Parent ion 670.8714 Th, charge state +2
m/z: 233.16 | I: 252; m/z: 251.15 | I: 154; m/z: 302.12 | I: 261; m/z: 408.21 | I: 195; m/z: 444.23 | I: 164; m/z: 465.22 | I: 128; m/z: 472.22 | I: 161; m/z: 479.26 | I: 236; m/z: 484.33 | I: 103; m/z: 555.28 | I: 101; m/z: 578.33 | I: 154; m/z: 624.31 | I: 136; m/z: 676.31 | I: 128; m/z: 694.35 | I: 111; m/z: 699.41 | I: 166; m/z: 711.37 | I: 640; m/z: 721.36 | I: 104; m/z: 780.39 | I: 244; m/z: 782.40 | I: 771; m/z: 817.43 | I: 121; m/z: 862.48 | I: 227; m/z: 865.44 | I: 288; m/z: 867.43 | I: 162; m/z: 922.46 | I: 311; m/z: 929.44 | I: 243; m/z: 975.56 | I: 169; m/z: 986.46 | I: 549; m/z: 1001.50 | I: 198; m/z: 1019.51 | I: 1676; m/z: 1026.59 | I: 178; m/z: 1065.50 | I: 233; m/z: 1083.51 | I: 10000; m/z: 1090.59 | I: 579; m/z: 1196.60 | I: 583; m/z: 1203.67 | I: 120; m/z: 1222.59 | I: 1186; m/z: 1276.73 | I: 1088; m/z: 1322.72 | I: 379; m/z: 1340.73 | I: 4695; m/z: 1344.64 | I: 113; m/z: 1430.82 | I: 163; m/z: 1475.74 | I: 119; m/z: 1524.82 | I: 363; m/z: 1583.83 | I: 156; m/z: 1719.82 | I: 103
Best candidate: HLDLVSQM[+15.9949]IIR - probable, 90%
Modifications: oxidation on M8
Formula: C58H101N17O17S
Cleavages seen: 5 of 10
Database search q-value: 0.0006
Taxon: Mus musculus
Measured neutral mass: 1339.728 Da
Assigned peaks:
- b2, 251.15
- b4, 479.26
- y4-CH4SO, 484.33
- b5, 578.33
- y6-CH4SO, 699.41
- y7, 862.48
- y8, 975.56
- y9-CH4SO, 1026.59
- y9, 1090.59
- y10, 1203.67
- precursor, 1340.73

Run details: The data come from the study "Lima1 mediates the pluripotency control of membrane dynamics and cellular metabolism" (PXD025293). The analysed material came from Mus musculus. Conditions of this sample: treatment: proximity-dependent biotinylation of Lima1 interactors; extract: anti-biotin antibody enrichment of biotinylated peptides. The peptides come from proteins digested with trypsin. What were the spectra measured on? timsTOF Pro. Note that fragments of known charge are reported as if singly charged.